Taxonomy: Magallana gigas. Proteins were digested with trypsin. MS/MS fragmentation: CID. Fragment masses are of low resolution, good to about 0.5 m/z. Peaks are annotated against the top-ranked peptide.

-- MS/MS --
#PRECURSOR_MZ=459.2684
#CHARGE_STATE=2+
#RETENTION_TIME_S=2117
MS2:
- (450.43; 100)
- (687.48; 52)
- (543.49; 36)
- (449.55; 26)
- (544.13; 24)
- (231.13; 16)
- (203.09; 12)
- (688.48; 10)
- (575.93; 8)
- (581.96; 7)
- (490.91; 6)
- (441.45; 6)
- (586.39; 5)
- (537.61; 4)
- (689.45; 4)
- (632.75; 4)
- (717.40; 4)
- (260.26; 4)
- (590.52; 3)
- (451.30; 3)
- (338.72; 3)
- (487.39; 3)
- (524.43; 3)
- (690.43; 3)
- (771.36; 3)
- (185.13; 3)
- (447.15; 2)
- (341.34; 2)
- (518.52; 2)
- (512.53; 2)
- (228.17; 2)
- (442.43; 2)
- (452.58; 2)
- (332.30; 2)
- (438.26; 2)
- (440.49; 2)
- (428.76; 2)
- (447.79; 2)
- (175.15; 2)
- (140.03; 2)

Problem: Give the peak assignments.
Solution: y2 at 260.26; y4 at 487.39; y5 at 586.39; y6 at 687.48; b2 at 231.13; b3 at 332.30; b7 at 771.36; y3-H2O at 341.34; a2 at 203.09; p-H2O++ at 450.43; y6 M+1 at 688.48

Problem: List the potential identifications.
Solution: TETVQVLK
Confidence: 0.95

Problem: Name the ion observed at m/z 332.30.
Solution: That peak, m/z 332.30, is b3: the first 3 residues (TET), charge 1+.

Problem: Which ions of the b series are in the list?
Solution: b2, b3 and b7.

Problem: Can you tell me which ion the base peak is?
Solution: At m/z 450.43 the ion is p-H2O++, which denotes the whole peptide after loss of water.